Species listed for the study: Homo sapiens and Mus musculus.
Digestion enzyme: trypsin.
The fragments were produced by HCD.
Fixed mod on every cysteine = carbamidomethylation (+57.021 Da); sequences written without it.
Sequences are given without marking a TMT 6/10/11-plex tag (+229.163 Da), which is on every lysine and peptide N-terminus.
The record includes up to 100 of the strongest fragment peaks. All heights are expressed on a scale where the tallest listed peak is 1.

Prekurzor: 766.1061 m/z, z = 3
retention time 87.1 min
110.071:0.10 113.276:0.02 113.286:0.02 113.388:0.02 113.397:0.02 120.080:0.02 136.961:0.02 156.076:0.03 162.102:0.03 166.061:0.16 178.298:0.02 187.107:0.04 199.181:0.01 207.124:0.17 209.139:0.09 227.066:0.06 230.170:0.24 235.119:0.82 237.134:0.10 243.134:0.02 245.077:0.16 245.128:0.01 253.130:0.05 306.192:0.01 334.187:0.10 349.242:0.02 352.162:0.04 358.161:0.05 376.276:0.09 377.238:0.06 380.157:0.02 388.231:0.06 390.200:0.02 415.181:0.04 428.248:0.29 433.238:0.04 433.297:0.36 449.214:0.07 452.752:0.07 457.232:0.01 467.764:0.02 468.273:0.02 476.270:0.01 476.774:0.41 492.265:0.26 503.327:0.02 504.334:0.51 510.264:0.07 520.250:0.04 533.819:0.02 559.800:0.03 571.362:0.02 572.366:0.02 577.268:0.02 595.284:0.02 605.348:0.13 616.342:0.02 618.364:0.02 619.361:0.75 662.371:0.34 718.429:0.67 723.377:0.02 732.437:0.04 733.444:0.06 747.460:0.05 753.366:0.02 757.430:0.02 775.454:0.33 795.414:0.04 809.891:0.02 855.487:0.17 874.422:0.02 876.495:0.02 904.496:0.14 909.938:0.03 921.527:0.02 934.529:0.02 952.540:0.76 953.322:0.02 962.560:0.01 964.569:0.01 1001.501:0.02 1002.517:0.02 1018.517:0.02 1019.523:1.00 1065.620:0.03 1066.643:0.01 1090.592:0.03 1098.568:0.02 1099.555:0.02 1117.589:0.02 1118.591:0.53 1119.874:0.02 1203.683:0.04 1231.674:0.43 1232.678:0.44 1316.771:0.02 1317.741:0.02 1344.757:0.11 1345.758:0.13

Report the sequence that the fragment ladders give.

Precursor neutral mass is 2295.296 Da (m/z 766.1061, charge state 3+).

The y series is read from the C-terminus and starts from water plus a proton (19.018):
y1 376.276: +357.258 = K(+229.16)
y2 433.297: +57.021 = G
y3 504.334: +71.037 = A
y4 619.361: +115.027 = D
y5 718.429: +99.068 = V
y6 855.487: +137.058 = H
y7 952.540: +97.053 = P
y8 1065.620: +113.080 = L/I
How far from the last y ion to MH+? 1230.68 = a stretch that the mass alone does not identify

b-ion ladder, read starting at the N-terminus, from a single proton (1.007):
b1 377.238: +376.231 = F with the terminal +229.16
b2 492.265: +115.027 = D
b3 605.348: +113.083 = L/I
b4 662.371: +57.023 = G
b5 775.454: +113.083 = L/I
b6 904.496: +129.042 = E
b7 1019.523: +115.027 = D
b8 1118.591: +99.068 = V
b9 1231.674: +113.083 = L/I
b10 1344.757: +113.083 = L/I

For the matched peptide, FDLGLEDVLIPHVDAGK, the calculated mass is 2295.288 Da. The masses do not tell L from I, so that choice is not read from the ladders.

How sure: confident
Ions assigned: y1 = 376.276, y2 = 433.297, y3 = 504.334, y4 = 619.361, y5 = 718.429, y6 = 855.487, y6++ = 428.248, y7 = 952.540, y7++ = 476.774, y8 = 1065.620, b1 = 377.238, b2 = 492.265, b3 = 605.348, b4 = 662.371, b5 = 775.454, b6 = 904.496, b7 = 1019.523, b8 = 1118.591, b9 = 1231.674, b10 = 1344.757, y7-H2O = 934.529, y7-H2O++ = 467.764, a1 = 349.242, a5 = 747.460, a8 = 1090.592, a9 = 1203.683, a10 = 1316.771, int PH-CO = 207.124, int HV-CO = 209.139, int ED-H2O = 227.066, int PH = 235.119, int HV = 237.134, int LE = 243.134, int ED = 245.077, int PHV = 334.187, int HVD = 352.162, int LED = 358.161, int GLED = 415.181, int PHVD = 449.214, int LEDV = 457.232, int PHVDA = 520.250, int PHVDAG = 577.268, H immonium = 110.071, F immonium = 120.080, whole tag = 230.170, b9 13C = 1232.678, b10 13C = 1345.758